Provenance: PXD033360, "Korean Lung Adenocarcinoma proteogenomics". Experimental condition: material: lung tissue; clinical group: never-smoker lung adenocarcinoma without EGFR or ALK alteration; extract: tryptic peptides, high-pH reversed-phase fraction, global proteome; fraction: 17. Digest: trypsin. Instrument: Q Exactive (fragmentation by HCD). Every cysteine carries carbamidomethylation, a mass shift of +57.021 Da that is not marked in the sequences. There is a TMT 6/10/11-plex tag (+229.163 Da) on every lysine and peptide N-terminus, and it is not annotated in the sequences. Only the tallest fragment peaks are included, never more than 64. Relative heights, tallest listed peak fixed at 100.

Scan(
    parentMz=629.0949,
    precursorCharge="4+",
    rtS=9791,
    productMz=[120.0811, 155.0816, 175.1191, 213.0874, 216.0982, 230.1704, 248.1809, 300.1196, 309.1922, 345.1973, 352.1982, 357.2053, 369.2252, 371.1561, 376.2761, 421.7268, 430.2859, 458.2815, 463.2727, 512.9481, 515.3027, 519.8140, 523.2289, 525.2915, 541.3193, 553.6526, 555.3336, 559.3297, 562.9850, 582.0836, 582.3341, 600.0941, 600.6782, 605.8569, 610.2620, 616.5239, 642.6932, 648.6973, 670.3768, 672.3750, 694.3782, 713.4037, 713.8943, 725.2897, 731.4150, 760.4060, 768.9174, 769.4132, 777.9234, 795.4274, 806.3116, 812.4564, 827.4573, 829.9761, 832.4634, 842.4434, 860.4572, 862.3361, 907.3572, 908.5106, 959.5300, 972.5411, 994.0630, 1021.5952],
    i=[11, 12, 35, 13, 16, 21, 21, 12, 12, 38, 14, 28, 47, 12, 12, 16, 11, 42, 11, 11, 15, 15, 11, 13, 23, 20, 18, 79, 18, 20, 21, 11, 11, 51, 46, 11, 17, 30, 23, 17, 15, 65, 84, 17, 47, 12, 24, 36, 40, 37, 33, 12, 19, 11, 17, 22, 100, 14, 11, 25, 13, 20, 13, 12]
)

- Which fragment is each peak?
  y1 at 175.1191 | internal QS at 216.0982 | cleaved tag at 230.1704 | b1 at 345.1973 | y3-NH3 at 352.1982 | y3 at 369.2252 | a2 at 430.2859 | b2 at 458.2815 | y7++ at 463.2727 | y8++ at 519.8140 | b3-H2O at 541.3193 | y9++ at 555.3336 | b3 at 559.3297 | y10++ at 605.8569 | y11++ at 670.3768 | y5-NH3 at 694.3782 | b5-H2O at 713.4037 | y12++ at 713.8943 | b5 at 731.4150 | y13-H2O++ at 768.9174 | y13-NH3++ at 769.4132 | y13++ at 777.9234 | y6-NH3 at 795.4274 | y6 at 812.4564 | y14++ at 827.4573 | a6 at 832.4634 | b6-H2O at 842.4434 | b6 at 860.4572 | y7-NH3 at 908.5106 | b7 at 959.5300 | y8-NH3 at 1021.5952

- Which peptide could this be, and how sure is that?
  DLTATEVQSETALLTWRPPR, 99%